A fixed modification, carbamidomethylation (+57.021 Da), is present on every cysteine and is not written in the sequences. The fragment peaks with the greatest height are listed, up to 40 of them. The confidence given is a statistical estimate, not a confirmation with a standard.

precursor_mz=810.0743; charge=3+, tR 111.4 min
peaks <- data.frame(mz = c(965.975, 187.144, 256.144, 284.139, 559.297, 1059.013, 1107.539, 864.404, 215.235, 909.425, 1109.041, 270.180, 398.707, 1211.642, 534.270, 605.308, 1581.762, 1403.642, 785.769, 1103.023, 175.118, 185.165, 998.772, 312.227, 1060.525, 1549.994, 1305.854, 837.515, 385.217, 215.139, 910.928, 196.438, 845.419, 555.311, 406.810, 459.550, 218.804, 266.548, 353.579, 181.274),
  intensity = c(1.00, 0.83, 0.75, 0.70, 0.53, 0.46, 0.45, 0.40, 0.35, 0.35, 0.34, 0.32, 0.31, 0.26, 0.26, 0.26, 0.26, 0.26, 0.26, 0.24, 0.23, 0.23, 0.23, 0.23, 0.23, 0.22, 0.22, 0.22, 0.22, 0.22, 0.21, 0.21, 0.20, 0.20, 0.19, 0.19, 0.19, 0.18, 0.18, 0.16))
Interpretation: TIPWLENRLPENTMQAMQQK [90%]
Modified residues: none
Molecular formula: C105H170N30O32S2
Theoretical neutral mass: 2427.2039 Da
Mass error: -1.2 ppm
Backbone bonds with an ion: 7 of 19
Species: Sparus aurata
Fragment ions: 965.975 y16++ | 187.144 a2+ | 1059.013 y17++ | 1107.539 y18++ | 864.404 y7+ | 909.425 y15++ | 534.270 y4+ | 605.308 y5+ | 385.217 y3-H2O+ | 215.139 b2+

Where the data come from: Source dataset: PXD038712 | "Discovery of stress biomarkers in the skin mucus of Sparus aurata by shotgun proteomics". Origin (species): Sparus aurata. Experimental condition: material: skin mucus; treatment: hypoxia. Digestion enzyme: trypsin. Which instrument? Q Exactive.